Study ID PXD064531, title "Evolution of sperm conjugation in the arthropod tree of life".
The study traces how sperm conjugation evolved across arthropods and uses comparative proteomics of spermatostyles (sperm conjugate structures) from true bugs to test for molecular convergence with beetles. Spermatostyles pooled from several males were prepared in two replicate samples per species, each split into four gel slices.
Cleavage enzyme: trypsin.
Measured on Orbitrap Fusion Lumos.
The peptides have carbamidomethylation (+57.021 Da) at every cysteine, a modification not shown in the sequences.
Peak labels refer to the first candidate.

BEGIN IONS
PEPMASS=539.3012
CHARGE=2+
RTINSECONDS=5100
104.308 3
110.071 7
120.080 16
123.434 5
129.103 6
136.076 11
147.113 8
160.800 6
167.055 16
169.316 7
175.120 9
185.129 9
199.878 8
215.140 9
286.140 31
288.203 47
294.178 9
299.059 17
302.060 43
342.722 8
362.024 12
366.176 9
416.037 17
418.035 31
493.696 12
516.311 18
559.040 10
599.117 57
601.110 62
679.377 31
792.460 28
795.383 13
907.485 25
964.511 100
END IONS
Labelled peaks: no ion series assigned
Match: unidentified
Observed mass: 1076.588 Da